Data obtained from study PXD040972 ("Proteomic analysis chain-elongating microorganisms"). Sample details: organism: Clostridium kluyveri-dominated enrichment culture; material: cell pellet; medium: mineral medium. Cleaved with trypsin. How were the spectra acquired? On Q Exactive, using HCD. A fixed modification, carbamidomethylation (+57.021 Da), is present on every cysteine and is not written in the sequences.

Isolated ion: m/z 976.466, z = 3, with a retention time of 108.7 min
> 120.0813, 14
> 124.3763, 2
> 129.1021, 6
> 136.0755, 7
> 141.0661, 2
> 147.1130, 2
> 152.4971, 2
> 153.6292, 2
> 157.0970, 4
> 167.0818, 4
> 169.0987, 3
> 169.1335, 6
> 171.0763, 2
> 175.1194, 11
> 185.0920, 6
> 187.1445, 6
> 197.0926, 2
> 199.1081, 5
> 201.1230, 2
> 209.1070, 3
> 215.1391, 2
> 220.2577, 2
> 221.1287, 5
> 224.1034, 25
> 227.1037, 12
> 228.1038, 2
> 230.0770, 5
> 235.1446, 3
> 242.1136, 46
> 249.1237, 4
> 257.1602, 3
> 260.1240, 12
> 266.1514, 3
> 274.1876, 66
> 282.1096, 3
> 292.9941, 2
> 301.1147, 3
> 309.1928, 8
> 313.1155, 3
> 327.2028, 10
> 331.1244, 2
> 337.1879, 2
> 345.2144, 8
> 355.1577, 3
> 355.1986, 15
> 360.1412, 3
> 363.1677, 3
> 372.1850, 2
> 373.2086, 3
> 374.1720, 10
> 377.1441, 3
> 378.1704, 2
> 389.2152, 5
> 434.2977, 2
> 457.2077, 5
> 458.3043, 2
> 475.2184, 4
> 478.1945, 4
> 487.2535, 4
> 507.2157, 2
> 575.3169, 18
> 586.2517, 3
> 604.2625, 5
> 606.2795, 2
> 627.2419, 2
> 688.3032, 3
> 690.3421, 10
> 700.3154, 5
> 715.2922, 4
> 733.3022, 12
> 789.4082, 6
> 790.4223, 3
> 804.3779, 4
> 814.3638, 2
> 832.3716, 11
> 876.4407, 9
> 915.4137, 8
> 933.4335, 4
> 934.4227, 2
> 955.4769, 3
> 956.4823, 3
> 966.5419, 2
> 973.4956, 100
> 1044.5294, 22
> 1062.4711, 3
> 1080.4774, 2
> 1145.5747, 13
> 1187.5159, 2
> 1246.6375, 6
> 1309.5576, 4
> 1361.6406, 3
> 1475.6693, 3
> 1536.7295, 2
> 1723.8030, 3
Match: ASTIPEFTEEVTFNDTTAPSVDSVDVR
Match confidence: 99%
Modified residues: none; Molecular formula: C126H195N31O49; Intensity explained: 73%; Bond coverage: 15 of 26; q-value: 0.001; Order taken from the database: A1-T3, P5-V11, T12-N14, S23-V24
Peak annotations:
y1+: 175.12
y2+: 274.19
y3+: 389.22
y5+: 575.32
y6+: 690.34
y7+: 789.41
y8+: 876.44
y9+: 973.50
y9++: 487.25
y10+: 1044.53
y11+: 1145.57
y12+: 1246.64
y13+: 1361.64
y16+: 1723.80
b3+: 260.12
b4+: 373.21
y2-NH3+: 257.16
y3-NH3+: 372.19
y9-H2O+: 955.48
y9-NH3+: 956.48
b2-H2O+: 141.07
b3-H2O+: 242.11
b4-H2O+: 355.20
a4+: 345.21
internal PS-CO: 157.10
internal PS-H2O: 167.08
internal AP: 169.10
internal PS: 185.09
internal TI-CO: 187.14
internal PE-CO: 199.11
internal VT: 201.12
internal TI: 215.14
internal FT-CO: 221.13
internal PE: 227.10
internal ND: 230.08
internal FT: 249.12
internal NDT-H2O: 313.12
internal NDT: 331.12
internal TEE: 360.14
internal TFN: 363.17
internal PEF: 374.17
internal FND: 377.14
internal PEFT: 475.22
internal TFND: 478.19
internal PEFTE: 604.26
internal PEFTEE: 733.30
imm(F): 120.08